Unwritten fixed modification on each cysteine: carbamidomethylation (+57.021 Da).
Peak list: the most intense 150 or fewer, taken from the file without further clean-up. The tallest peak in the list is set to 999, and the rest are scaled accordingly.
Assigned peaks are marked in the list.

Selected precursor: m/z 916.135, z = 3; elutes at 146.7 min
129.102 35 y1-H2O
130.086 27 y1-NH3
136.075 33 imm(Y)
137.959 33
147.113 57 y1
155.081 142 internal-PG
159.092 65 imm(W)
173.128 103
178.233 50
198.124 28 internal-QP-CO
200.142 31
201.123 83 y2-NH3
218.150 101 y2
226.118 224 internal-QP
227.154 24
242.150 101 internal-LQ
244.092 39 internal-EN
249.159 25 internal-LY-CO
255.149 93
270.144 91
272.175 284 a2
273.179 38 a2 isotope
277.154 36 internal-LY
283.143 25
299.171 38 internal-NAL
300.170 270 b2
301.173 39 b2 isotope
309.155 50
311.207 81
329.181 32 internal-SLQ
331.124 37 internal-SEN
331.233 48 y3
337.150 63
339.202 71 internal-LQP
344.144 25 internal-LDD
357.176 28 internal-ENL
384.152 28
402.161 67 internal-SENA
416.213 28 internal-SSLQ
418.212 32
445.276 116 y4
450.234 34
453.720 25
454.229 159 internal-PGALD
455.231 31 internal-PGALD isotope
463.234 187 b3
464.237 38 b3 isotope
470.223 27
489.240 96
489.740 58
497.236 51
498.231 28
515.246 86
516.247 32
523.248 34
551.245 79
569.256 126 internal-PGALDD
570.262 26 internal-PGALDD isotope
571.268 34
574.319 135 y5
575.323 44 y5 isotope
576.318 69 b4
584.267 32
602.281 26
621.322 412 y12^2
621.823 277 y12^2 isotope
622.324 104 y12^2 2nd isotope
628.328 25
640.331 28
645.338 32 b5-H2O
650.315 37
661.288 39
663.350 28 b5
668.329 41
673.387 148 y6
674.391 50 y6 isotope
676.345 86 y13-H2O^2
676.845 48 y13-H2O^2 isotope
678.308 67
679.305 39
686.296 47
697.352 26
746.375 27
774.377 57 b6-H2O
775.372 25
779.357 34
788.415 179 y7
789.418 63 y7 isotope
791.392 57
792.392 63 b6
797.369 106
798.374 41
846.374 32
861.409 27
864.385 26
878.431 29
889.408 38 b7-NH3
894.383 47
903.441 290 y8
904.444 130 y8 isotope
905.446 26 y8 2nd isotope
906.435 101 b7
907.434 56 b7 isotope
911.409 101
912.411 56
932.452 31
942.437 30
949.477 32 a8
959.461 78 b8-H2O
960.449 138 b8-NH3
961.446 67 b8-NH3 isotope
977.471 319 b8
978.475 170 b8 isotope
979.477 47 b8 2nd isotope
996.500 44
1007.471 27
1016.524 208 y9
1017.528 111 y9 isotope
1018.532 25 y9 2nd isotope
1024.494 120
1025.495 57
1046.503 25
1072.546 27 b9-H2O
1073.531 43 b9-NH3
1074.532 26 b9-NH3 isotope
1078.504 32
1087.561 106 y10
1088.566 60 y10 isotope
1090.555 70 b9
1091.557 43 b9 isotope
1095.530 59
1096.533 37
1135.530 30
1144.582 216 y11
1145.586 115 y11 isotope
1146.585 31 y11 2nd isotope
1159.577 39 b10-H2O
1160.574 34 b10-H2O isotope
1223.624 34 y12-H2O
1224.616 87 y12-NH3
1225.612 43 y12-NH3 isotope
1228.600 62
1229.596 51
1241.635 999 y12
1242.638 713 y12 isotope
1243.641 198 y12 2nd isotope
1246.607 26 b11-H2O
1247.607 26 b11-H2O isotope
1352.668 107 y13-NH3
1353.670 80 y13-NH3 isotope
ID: WLYLSENALSSLQPGALDDVENLAK
Posterior probability: 0.99
Modified residues: none
Elemental formula: C123H192N30O41
Theoretical neutral mass: 2745.3861 Da
Explained intensity: 76%
Organism: Homo sapiens

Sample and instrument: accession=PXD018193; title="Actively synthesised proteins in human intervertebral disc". The material is from Homo sapiens. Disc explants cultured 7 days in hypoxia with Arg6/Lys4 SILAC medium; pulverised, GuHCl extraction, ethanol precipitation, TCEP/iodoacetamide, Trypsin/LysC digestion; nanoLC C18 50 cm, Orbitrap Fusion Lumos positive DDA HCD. Experimental condition: material: annulus fibrosus; treatment: ex vivo explant culture with heavy arginine and lysine in hypoxia (1% oxygen); time: 7 days; medium: arginine- and lysine-free alpha-MEM with 10% dialysed FBS, Arg6 and Lys4. Cleavage enzyme: trypsin. Instrument: Orbitrap Fusion Lumos, HCD.